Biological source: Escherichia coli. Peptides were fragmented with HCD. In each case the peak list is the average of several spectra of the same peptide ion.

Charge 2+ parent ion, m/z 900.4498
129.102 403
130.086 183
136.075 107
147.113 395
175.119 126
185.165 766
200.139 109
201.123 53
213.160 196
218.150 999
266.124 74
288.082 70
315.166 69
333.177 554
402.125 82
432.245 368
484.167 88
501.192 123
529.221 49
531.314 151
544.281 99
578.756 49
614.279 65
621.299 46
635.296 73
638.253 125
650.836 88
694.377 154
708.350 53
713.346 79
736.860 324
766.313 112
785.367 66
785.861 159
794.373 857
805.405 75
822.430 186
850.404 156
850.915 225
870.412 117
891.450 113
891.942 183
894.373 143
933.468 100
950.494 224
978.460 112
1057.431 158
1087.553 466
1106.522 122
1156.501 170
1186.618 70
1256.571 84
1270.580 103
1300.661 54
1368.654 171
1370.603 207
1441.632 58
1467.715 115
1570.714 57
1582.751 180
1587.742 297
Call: VIN[+0.9840]GDNVHQQYVVDAK
Estimated confidence: very high
Molecular formula: C78H122N22O27
Explained intensity: 84%
Bond coverage: 15 of 15
From protein: UDP-N-acetyl-D-mannosamine dehydrogenase (wecC, P27829)
Position in protein: 401-416
Residues the ladder does not order: none
Fragment annotation: 129.10 -> y1-18 | 130.09 -> y1-17 | 136.08 -> imm Y | 147.11 -> y1 | 185.17 -> a2 | 200.14 -> y2-18 | 201.12 -> y2-17 | 213.16 -> b2 | 218.15 -> y2 | 266.12 -> internal-HQ | 288.08 -> internal-N[+0.9840]GD | 315.17 -> y3-18 | 333.18 -> y3 | 402.13 -> internal-N[+0.9840]GDN | 432.25 -> y4 | 531.31 -> y5 | 544.28 -> y9^2 | 614.28 -> b6 | 635.30 -> b11^2 | 650.84 -> y11^2 | 694.38 -> y6 | 708.35 -> y12^2 | 713.35 -> b7 | 736.86 -> y13^2 | 785.37 -> y14-18^2 | 785.86 -> y14-17^2 | 794.37 -> y14^2 | 805.41 -> y7-17 | 822.43 -> y7 | 850.40 -> b8 | 850.92 -> y15^2 | 891.45 -> precursor-18^2 | 891.94 -> precursor-17^2 | 933.47 -> y8-17 | 950.49 -> y8 | 978.46 -> b9 | 1087.55 -> y9 | 1106.52 -> b10 | 1186.62 -> y10 | 1300.66 -> y11 | 1368.65 -> b12 | 1467.72 -> b13 | 1570.71 -> y14-17 | 1582.75 -> b14 | 1587.74 -> y14